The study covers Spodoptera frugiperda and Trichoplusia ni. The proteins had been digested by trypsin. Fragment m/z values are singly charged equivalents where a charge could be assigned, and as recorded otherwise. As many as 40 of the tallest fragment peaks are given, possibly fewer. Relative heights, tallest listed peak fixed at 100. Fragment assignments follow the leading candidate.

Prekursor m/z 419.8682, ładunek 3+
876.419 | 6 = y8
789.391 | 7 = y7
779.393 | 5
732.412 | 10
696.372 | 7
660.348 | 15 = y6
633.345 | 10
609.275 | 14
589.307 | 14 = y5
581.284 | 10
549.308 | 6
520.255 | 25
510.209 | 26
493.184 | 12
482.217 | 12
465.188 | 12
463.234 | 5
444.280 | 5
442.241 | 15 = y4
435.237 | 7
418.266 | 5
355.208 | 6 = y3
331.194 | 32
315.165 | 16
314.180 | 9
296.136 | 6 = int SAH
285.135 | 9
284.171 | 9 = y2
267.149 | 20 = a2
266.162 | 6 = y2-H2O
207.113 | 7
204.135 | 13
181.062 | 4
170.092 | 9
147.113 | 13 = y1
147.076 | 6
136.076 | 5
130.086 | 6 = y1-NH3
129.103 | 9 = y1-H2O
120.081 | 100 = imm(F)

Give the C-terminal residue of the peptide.
Residue: lysine (K).

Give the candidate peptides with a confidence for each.
FFSSEAFSAHK, probability 0.99

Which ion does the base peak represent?
It is imm(F) at m/z 120.081: the immonium ion of phenylalanine.

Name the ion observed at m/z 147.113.
Peak at m/z 147.113, assigned y1: the last residue (K), charge 1+.